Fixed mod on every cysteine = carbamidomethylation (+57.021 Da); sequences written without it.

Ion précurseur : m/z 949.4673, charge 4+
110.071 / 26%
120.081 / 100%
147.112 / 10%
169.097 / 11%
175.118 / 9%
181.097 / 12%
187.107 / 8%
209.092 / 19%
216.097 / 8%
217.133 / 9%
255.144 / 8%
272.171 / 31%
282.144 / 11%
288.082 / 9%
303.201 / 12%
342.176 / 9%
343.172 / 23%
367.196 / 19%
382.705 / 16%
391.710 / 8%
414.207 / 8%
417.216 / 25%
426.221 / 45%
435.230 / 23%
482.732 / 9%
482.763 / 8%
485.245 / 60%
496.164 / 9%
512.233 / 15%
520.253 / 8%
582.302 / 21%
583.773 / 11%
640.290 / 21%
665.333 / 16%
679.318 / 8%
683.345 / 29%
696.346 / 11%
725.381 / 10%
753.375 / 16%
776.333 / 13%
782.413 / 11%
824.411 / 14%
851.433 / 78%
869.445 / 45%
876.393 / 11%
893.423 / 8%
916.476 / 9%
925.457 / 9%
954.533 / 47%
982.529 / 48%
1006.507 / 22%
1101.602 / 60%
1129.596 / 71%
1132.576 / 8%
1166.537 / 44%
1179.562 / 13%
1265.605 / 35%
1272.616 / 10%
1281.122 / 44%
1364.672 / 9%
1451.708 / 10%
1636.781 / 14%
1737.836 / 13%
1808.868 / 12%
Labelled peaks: none
Suggested sequence: no reliable match
Precursor neutral mass: 3793.840 Da

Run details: Biological source: Rattus norvegicus. The sample: method: nanoLC-MS/MS, data-dependent acquisition, label-free. The peptides result from digestion with trypsin.